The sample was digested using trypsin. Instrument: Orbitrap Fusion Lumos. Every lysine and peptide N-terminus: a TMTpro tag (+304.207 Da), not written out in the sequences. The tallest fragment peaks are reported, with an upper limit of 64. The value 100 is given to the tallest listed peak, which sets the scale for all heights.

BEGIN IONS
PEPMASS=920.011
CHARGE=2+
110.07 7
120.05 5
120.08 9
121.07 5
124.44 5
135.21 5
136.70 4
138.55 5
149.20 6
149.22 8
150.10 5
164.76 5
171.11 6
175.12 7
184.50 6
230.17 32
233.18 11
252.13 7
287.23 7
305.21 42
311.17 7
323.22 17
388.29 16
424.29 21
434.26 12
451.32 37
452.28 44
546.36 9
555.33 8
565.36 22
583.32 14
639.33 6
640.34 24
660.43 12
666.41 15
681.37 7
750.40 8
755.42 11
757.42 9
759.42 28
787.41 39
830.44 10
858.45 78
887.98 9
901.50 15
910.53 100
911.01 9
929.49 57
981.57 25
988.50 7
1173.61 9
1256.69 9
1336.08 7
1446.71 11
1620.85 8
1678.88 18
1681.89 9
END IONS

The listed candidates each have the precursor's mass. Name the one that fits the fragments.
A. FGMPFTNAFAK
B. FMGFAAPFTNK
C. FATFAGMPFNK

Final answer: B, FMGFAAPFTNK. Matched b and y ions by option: 3 for A, 13 for B and 3 for C.

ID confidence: confident
Assignments: 451.32 is y1+, 565.36 is y2+, 666.41 is y3+, 910.53 is y5+, 981.57 is y6+, 1256.69 is y9+, 452.28 is b1+, 583.32 is b2+, 640.34 is b3+, 787.41 is b4+, 858.45 is b5+, 929.49 is b6+, 1173.61 is b8+, 424.29 is a1+, 555.33 is a2+, 759.42 is a4+, 901.50 is a6+, 911.01 is precursor-H2O++, 120.08 is F immonium, 305.21 is intact tag